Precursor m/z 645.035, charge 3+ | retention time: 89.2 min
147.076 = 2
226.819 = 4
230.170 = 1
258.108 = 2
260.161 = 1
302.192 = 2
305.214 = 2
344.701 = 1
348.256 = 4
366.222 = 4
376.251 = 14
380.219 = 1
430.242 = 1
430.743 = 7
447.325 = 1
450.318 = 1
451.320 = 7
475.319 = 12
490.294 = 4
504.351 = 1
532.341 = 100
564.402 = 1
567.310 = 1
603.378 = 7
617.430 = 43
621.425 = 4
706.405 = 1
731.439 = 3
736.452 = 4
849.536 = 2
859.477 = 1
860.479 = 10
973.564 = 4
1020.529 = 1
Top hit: [+304.2071]-AQTTAENIINTLVIQ
Probability: 0.90
Alternative assignments: n/a
Mods: a TMTpro tag on the N-terminus
Elemental formula: C78[13C]7H146N20[15N]2O28
Bond coverage: 5 of 14
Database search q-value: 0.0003
Assignments:
* 147.076 = y1
* 260.161 = y2
* 305.214 = whole tag
* 348.256 = a1
* 376.251 = b1
* 706.405 = b4
* 1020.529 = b7
Looks chimeric with: [+304.2071]-NALQELIIDGIK[+304.2071], charge 3, m/z 645.73; its peaks: y1 451.320, b2 490.294, y2 564.402, b3 603.378, y3 621.425, b4 731.439, y4 736.452, y5 849.536, b5 860.479, b6 973.564

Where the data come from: Digestion of the proteins employed trypsin. Data acquired on Orbitrap Fusion Lumos.